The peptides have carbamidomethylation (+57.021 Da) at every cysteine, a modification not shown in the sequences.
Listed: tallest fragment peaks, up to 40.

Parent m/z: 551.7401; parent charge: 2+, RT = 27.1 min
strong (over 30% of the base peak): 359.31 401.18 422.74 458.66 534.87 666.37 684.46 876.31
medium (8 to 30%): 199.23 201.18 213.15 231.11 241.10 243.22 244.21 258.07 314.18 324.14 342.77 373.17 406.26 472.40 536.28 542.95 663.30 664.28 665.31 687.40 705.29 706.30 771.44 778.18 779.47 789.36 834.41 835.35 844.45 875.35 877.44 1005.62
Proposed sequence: EECPDIPDK
Confidence: strong
Mods: only the fixed ones | Precursor mass error: +0.7 ppm | Intensity explained: 39% | Backbone bonds with an ion: 4 of 8 | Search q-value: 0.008 | Residues whose order the peaks leave open: P4-D5, P7-K9
Fragment ions: 231.11 (a2); 241.10 (b2-H2O); 342.77 (y6(2+)); 359.31 (y3); 401.18 (b3-H2O); 422.74 (y7(2+)); 472.40 (y4); 542.95 (prec-H2O(2+)); 684.46 (y6); 844.45 (y7)

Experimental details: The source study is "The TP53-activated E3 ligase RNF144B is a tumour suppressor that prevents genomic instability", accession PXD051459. The sample was taken from Mus musculus. The sample: material: oncogene-expressing (E1A, HRas G12V) mouse embryonic fibroblasts; genotype: Rnf144b knockdown (shRNA); medium: DMEM with 10% FBS. Proteins were digested with trypsin. Acquisition details: instrument Orbitrap Eclipse, fragmentation HCD. Fragment tolerance: 0.5 m/z.